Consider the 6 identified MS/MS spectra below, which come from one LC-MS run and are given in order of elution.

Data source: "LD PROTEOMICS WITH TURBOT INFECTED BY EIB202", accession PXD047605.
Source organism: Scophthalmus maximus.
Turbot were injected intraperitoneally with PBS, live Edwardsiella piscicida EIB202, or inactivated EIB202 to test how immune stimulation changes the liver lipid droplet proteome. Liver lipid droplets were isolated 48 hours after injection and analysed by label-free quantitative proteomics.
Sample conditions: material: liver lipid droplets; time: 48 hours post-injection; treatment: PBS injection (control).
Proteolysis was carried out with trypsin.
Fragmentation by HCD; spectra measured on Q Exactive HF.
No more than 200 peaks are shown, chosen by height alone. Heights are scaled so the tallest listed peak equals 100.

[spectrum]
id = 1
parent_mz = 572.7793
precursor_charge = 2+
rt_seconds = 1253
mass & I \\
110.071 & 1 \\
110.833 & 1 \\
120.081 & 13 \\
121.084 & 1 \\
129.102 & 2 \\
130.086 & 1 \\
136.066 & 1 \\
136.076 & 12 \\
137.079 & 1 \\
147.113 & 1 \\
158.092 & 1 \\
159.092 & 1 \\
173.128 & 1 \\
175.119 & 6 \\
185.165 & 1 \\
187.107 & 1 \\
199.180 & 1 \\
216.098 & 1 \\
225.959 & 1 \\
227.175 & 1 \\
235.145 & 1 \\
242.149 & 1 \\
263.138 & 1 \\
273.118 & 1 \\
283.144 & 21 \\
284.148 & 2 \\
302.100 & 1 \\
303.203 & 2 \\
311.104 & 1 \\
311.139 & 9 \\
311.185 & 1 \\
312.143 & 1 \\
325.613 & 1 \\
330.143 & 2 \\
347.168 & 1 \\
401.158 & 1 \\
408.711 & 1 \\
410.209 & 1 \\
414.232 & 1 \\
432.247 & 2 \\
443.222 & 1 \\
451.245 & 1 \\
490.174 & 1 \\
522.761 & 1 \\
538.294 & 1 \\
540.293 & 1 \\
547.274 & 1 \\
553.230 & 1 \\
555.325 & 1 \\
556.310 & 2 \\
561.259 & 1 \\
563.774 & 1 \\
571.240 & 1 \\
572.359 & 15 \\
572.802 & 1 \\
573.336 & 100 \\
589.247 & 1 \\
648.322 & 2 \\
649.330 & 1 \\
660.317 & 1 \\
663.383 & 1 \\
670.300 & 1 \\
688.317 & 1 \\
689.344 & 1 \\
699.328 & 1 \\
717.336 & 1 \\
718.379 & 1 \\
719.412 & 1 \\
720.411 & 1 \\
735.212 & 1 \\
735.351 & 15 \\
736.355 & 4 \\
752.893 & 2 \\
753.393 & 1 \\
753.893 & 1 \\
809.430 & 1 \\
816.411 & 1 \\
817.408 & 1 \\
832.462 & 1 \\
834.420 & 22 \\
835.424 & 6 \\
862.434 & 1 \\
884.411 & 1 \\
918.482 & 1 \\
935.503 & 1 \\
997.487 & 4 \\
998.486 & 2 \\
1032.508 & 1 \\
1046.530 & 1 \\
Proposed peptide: FYVSTDEGVK (confidence 99%)
Calculated monoisotopic mass: 1143.5448 Da
Error: -0.7 ppm
Intensity explained: 47%
Bond coverage: 8 of 9
Assignments: 834.42 = y(8); 283.14 = a(2); 735.35 = y(7); 120.08 = imm. F; 136.08 = imm. Y; 311.14 = b(2); 835.42 = y(8) 13C; 736.36 = y(7) 13C; 997.49 = y(9); 284.15 = a(2) 13C; 648.32 = y(6); 432.25 = y(4); 129.10 = y(1)-H2O; 303.20 = y(3); 998.49 = y(9) 13C; 147.11 = y(1); 312.14 = b(2) 13C; 547.27 = y(5); 235.15 = internal YV-CO; 816.41 = y(8)-H2O; 137.08 = imm. Y 13C; 410.21 = b(3); 121.08 = imm. F 13C; 130.09 = y(1)-NH3; 649.33 = y(6) 13C; 187.11 = internal VS; 263.14 = internal YV; 817.41 = y(8)-H2O 13C; 717.34 = y(7)-H2O; 414.23 = y(4)-H2O; 302.10 = internal DEG; 563.77 = prec-H2O++; 408.71 = y(8)-H2O++

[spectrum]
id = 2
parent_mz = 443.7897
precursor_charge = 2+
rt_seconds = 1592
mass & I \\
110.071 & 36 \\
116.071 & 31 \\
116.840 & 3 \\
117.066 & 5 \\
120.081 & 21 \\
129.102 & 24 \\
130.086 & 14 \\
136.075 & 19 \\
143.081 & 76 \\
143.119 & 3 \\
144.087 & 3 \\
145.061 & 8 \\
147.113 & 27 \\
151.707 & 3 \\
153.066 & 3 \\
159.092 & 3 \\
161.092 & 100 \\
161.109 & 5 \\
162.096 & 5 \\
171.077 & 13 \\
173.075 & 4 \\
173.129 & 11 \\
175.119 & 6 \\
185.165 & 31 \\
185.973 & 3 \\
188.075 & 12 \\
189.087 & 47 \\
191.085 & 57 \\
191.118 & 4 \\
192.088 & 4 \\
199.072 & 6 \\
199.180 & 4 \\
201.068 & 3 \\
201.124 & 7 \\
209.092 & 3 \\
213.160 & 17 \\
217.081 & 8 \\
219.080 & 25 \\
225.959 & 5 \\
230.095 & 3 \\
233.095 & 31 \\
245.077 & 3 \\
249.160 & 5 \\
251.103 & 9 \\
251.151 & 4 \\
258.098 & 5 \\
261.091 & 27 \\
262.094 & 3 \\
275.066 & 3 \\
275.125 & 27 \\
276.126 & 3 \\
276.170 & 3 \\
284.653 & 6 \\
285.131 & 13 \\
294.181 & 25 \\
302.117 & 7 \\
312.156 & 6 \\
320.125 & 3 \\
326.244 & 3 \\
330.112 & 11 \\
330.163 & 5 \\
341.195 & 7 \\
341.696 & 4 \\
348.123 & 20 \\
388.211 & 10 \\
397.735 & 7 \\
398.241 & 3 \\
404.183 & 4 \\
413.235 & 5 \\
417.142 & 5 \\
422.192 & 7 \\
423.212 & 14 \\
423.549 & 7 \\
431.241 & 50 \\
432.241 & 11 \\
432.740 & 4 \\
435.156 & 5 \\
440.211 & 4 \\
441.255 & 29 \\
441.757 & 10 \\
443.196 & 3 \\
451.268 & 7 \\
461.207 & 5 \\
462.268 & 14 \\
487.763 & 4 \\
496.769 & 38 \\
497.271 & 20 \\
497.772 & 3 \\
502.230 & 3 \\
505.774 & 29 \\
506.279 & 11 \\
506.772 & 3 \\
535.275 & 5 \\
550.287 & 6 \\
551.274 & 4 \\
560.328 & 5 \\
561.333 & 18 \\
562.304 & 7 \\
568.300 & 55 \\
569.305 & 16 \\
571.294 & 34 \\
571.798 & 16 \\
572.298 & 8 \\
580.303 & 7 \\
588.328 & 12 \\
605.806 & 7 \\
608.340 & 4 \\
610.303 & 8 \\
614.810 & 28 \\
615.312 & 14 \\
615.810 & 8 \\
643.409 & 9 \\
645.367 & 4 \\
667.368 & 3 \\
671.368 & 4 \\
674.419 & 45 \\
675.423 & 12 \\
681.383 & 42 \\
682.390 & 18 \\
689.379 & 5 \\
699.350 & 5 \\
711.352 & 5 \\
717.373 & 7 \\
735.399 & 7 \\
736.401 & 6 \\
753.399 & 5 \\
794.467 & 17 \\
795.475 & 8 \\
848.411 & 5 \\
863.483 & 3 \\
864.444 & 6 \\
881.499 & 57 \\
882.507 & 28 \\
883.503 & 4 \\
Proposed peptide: VILVSTVR (confidence 90%)
Calculated monoisotopic mass: 885.5648 Da
Error: +0.1 ppm
Intensity explained: 8%
Bond coverage: 4 of 7
Assignments: 674.42 = y(6); 185.17 = a(2); 561.33 = y(5); 213.16 = b(2); 462.27 = y(4); 675.42 = y(6) 13C; 175.12 = y(1); 326.24 = b(3)
Probable co-eluting peptide: TSMESLIHHFK [z=3] - 147.11 = y(1); 189.09 = b(2); 294.18 = y(2); 320.13 = b(3); 431.24 = y(3); 568.30 = y(4); 681.38 = y(5); 794.47 = y(6); 881.50 = y(7)

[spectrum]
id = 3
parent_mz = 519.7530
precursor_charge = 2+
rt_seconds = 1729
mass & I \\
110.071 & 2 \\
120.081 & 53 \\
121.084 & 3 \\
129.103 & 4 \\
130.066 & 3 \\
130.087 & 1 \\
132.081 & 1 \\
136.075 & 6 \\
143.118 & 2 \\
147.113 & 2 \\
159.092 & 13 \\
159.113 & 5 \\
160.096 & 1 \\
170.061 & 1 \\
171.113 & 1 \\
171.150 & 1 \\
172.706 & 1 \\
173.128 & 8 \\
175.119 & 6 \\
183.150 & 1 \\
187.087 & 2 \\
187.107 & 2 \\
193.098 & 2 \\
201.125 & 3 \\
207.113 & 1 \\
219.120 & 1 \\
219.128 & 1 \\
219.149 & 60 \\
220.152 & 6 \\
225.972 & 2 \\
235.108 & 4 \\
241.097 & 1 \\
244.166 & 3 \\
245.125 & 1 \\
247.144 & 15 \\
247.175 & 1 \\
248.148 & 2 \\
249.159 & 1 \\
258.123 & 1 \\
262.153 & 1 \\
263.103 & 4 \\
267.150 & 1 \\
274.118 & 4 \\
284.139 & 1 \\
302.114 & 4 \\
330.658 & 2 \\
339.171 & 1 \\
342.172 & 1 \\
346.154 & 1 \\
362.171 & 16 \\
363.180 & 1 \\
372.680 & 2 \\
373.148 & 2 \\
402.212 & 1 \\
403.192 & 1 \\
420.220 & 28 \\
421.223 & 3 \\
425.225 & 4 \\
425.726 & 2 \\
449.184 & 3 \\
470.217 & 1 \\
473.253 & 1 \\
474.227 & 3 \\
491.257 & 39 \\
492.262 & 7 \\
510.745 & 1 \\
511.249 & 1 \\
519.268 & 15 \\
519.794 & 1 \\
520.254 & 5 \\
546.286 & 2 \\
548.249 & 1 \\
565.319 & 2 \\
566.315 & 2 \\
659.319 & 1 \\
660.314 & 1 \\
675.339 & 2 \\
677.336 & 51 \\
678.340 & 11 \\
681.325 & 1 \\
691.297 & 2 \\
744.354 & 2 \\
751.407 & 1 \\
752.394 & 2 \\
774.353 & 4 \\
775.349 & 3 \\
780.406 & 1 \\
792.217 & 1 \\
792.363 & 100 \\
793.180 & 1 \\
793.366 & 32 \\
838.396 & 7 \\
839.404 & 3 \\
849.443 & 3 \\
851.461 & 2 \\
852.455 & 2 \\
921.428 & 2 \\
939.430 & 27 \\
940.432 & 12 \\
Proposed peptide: VFDWAGTSR (confidence 99%)
Calculated monoisotopic mass: 1037.4930 Da
Error: -1.5 ppm
Intensity explained: 80%
Bond coverage: 7 of 8
Assignments: 792.36 = y(7); 219.15 = a(2); 120.08 = imm. F; 677.34 = y(6); 491.26 = y(5); 793.37 = y(7) 13C; 420.22 = y(4); 939.43 = y(8); 362.17 = b(3); 247.14 = b(2); 159.09 = imm. W; 940.43 = y(8) 13C; 678.34 = y(6) 13C; 492.26 = y(5) 13C; 175.12 = y(1); 220.15 = a(2) 13C; 520.25 = a(4); 274.12 = internal DW-CO; 774.35 = y(7)-H2O; 263.10 = internal FD; 235.11 = internal FD-CO; 302.11 = internal DW; 421.22 = y(4) 13C; 449.18 = internal FDW; 121.08 = imm. F 13C; 474.23 = y(5)-NH3; 373.15 = internal DWA; 921.43 = y(8)-H2O; 248.15 = b(2) 13C; 330.66 = y(6)-NH3++; 258.12 = internal WA; 660.31 = y(6)-NH3; 403.19 = y(4)-NH3; 510.75 = prec-H2O++; 245.13 = y(2)-NH3; 262.15 = y(2); 548.25 = b(4); 659.32 = y(6)-H2O; 511.25 = prec-H2O++ 13C; 339.17 = y(6)++; 470.22 = y(8)++; 160.10 = imm. W 13C; 402.21 = y(4)-H2O

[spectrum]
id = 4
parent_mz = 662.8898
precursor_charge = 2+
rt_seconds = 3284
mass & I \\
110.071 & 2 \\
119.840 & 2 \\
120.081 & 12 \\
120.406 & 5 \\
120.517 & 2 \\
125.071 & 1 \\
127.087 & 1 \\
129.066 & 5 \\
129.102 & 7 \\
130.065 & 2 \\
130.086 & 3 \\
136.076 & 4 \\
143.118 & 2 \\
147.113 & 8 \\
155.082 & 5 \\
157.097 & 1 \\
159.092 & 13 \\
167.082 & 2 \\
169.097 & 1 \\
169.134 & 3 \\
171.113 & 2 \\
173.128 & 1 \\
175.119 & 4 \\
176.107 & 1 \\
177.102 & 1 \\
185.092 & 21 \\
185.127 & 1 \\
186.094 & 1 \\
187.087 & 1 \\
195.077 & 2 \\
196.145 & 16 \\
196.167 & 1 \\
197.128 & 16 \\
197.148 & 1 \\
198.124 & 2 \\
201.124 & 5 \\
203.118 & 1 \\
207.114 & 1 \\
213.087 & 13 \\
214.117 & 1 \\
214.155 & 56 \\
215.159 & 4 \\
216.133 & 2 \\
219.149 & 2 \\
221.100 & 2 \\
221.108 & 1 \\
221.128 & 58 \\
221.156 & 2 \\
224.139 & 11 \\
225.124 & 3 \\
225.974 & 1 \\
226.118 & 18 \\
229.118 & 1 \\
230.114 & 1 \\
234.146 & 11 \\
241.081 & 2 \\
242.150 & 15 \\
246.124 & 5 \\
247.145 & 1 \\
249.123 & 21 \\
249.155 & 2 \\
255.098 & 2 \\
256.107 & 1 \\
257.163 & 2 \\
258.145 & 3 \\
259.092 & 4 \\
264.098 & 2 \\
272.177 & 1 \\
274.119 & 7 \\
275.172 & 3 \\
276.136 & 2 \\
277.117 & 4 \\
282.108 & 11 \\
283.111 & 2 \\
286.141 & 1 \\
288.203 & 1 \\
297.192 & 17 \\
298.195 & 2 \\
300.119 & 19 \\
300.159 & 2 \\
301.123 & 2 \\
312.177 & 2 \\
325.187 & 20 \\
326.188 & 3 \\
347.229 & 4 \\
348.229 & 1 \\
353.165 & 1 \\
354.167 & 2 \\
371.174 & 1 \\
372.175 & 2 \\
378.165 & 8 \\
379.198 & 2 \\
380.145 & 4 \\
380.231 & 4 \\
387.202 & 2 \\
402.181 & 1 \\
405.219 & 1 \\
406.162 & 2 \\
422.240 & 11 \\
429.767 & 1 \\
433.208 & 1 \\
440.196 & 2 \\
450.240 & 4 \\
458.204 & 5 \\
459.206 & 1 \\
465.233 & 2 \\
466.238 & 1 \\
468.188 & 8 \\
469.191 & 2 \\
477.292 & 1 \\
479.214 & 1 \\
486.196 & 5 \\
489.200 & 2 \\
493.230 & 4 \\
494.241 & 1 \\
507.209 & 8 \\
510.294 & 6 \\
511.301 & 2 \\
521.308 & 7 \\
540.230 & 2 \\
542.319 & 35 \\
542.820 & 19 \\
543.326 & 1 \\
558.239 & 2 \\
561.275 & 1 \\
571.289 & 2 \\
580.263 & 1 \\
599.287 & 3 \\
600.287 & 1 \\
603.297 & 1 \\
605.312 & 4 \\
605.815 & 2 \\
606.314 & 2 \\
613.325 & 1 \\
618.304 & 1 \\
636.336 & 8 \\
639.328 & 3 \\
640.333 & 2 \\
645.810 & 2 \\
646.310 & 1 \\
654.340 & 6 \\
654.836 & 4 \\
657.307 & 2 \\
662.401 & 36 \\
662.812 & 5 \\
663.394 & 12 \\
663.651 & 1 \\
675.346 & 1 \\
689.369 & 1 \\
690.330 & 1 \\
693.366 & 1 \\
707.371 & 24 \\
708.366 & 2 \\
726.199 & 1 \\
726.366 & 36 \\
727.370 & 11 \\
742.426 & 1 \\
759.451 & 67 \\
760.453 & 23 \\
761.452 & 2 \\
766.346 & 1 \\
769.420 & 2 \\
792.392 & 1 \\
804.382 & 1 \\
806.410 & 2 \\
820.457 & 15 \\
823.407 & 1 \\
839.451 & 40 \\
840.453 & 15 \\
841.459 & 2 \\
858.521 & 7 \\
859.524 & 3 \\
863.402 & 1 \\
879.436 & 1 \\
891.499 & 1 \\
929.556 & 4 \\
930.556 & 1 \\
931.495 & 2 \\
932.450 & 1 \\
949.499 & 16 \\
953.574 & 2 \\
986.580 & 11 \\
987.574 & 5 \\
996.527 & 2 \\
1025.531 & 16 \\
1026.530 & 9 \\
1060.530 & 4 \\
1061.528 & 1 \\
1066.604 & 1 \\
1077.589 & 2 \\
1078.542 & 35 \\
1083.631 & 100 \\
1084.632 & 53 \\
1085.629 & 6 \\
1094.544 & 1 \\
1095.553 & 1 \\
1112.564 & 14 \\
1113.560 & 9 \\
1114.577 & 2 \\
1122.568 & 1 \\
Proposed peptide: QIPGAVPQFVLR (confidence 98%)
Calculated monoisotopic mass: 1323.7663 Da
Error: -0.9 ppm
Intensity explained: 37%
Bond coverage: 7 of 11
Assignments: 1083.63 = y(10); 759.45 = y(6); 214.16 = a(2); 1084.63 = y(10) 13C; 542.32 = y(10)++; 760.45 = y(6) 13C; 325.19 = internal VPQ; 542.82 = y(10)++ 13C; 226.12 = internal PGA; 242.15 = b(2); 120.08 = imm. F; 422.24 = internal PGAVP; 224.14 = b(2)-H2O; 986.58 = y(9); 858.52 = y(7); 1085.63 = y(10) 13C2; 175.12 = y(1); 929.56 = y(8); 380.23 = y(6)++; 215.16 = a(2) 13C; 450.24 = b(5)-NH3; 859.52 = y(7) 13C; 225.12 = b(2)-NH3; 326.19 = internal VPQ 13C; 379.20 = b(4)-NH3; 761.45 = y(6) 13C2; 742.43 = y(6)-NH3; 930.56 = y(8) 13C; 429.77 = y(7)++; 543.33 = y(10)++ 13C2; 1066.60 = y(10)-NH3; 288.20 = y(2)
Probable co-eluting peptide: DPSWISEYISK [z=2] - 147.11 = y(1); 213.09 = b(2); 234.15 = y(2); 300.12 = b(3); 347.23 = y(3); 486.20 = b(4); 510.29 = y(4); 599.29 = b(5); 726.37 = y(6); 839.45 = y(7); 1025.53 = y(8); 1112.56 = y(9)

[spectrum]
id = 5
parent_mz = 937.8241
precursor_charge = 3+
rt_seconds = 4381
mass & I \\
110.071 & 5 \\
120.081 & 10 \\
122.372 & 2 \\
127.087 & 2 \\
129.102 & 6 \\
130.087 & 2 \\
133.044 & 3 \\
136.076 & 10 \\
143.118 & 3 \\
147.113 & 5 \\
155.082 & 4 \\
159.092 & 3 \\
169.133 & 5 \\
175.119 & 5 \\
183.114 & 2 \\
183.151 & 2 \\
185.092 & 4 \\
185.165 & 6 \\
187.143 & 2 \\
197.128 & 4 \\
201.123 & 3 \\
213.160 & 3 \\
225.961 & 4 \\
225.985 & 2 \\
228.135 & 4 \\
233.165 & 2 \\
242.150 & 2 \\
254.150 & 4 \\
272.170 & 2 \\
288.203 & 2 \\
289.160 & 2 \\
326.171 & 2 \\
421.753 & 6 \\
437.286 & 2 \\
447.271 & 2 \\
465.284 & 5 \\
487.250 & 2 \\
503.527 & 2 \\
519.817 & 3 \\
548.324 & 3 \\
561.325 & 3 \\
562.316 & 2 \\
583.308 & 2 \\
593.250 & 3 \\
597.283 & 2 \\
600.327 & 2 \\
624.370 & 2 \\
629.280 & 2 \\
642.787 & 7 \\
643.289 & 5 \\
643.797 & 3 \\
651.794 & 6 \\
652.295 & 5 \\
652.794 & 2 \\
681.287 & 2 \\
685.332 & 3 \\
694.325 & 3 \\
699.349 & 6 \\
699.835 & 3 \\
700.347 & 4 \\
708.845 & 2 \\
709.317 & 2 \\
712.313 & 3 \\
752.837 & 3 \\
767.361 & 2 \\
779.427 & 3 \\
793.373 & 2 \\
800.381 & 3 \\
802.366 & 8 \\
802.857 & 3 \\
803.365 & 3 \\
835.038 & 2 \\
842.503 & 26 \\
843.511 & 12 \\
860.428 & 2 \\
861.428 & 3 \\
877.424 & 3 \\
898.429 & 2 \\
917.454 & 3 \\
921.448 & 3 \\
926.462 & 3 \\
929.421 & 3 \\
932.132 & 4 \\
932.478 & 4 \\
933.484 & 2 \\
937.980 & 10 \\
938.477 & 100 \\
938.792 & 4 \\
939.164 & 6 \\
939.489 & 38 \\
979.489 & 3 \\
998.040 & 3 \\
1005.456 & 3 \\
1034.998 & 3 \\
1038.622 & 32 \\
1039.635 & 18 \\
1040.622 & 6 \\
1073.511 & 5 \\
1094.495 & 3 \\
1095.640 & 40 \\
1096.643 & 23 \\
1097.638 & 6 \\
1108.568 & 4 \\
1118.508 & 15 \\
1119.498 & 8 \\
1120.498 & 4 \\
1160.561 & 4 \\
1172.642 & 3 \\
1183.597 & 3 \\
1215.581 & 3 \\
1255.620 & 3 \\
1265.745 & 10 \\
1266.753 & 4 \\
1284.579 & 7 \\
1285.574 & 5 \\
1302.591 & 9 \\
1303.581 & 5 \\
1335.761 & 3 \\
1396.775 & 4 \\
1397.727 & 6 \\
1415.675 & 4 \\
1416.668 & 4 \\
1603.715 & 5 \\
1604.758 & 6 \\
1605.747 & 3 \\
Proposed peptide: IVSYHVSGC(+57.02)DPSIMGIGPVPAITEALK (confidence 90%)
Calculated monoisotopic mass: 2810.4347 Da
Error: +5.6 ppm
Intensity explained: 46%
Bond coverage: 11 of 26
Assignments: 1095.64 = y(11); 1038.62 = y(10); 842.50 = y(8); 1096.64 = y(11) 13C; 1118.51 = b(10); 843.51 = y(8) 13C; 1265.75 = y(13); 136.08 = imm. Y; 1302.59 = b(12); 802.37 = b(15)++; 642.79 = b(12)-H2O++; 1284.58 = b(12)-H2O; 421.75 = y(8)++; 129.10 = y(1)-H2O; 185.17 = a(2); 1097.64 = y(11) 13C2; 651.79 = b(12)++; 1285.57 = b(12)-H2O 13C; 169.13 = internal PV-CO; 110.07 = imm. H; 147.11 = y(1); 652.30 = b(12)++ 13C; 643.29 = b(12)-H2O++ 13C; 1603.72 = b(15); 932.13 = prec-NH3+++; 1415.68 = b(13); 1266.75 = y(13) 13C; 155.08 = internal GP; 1396.78 = y(14); 254.15 = internal GPV; 185.09 = internal PS; 197.13 = internal PV; 228.14 = internal GIG; 1416.67 = b(13) 13C; 643.80 = b(12)-H2O++ 13C2; 561.33 = y(5); 201.12 = internal SI; 548.32 = y(11)++; 213.16 = b(2); 519.82 = y(10)++; 133.04 = imm. C(cam); 583.31 = internal PAITEA; 652.79 = b(12)++ 13C2; 183.11 = internal SI-H2O; 130.09 = y(1)-NH3; 127.09 = internal GP-CO; 624.37 = y(13)-H2O++

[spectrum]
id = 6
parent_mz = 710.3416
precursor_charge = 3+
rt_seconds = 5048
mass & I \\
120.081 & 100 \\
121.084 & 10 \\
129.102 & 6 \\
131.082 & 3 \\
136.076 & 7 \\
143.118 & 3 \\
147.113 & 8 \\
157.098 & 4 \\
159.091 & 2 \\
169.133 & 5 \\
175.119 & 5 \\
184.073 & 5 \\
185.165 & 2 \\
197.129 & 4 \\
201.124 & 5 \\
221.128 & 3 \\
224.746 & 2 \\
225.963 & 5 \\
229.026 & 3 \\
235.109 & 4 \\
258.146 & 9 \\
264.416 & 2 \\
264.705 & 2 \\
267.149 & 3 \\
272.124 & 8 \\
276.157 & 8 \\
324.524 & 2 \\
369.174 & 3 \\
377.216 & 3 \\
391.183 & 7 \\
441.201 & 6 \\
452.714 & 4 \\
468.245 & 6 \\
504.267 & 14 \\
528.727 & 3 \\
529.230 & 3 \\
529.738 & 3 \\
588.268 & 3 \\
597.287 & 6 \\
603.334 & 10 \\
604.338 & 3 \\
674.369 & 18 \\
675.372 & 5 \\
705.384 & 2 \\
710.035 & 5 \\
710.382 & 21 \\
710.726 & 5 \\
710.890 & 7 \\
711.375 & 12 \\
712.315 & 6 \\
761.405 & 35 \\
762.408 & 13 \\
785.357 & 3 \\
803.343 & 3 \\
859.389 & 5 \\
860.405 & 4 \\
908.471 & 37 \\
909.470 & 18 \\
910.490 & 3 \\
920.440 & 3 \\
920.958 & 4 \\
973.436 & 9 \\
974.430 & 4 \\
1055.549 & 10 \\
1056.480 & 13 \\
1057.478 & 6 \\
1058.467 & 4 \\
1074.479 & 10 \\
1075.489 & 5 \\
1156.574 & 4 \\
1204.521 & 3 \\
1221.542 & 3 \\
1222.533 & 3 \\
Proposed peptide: VGDPVEDFNTFFSAVIDEK (confidence 99%)
Calculated monoisotopic mass: 2128.0001 Da
Error: +1.4 ppm
Intensity explained: 71%
Bond coverage: 17 of 18
Assignments: 120.08 = imm. F; 908.47 = y(8); 761.41 = y(7); 909.47 = y(8) 13C; 674.37 = y(6); 504.27 = y(4); 762.41 = y(7) 13C; 121.08 = imm. F 13C; 603.33 = y(5); 1055.55 = y(9); 1074.48 = b(10); 973.44 = b(9); 258.15 = y(2)-H2O; 276.16 = y(2); 272.12 = b(3); 147.11 = y(1); 391.18 = y(3); 712.32 = b(7); 468.25 = b(5); 129.10 = a(2); 597.29 = b(6); 441.20 = internal DPVE; 675.37 = y(6) 13C; 859.39 = b(8); 1075.49 = b(10) 13C; 169.13 = internal PV-CO; 197.13 = internal PV; 235.11 = internal FS; 1156.57 = y(10); 157.10 = b(2); 1221.54 = b(11); 1204.52 = b(11)-NH3; 604.34 = y(5) 13C; 920.44 = y(16)-H2O++; 588.27 = internal PVEDF; 369.17 = b(4)